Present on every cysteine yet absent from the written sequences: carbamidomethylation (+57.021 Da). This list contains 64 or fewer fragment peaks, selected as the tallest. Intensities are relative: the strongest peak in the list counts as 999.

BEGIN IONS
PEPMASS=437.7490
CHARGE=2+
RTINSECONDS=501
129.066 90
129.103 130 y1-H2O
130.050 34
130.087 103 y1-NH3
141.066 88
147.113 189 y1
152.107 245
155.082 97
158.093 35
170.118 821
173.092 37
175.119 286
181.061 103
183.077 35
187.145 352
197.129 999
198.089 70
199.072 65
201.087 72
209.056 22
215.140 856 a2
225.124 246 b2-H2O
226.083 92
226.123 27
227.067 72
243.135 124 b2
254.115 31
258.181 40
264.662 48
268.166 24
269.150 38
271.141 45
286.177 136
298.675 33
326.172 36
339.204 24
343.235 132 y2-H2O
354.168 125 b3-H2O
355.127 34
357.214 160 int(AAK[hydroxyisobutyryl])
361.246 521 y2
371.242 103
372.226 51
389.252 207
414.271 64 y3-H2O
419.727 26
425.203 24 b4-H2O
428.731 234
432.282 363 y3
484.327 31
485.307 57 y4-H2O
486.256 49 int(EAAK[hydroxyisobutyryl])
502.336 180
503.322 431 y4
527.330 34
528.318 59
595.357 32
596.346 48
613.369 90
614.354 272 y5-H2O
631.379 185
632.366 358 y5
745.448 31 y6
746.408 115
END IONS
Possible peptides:
1. ELEAAK[hydroxyisobutyryl]K 90%
Modified residues: hydroxyisobutyrylation on K6
Elemental formula: C38H67N9O14
Calculated monoisotopic mass: 873.4807 Da
Explained intensity: 43%
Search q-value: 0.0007
Residues whose order the peaks leave open: none

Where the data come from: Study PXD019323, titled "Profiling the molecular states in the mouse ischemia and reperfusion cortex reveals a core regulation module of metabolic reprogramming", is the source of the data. organism=Mus musculus. Enzymatic digestion was performed using trypsin. Fragmentation: HCD; instrument: Q Exactive Plus.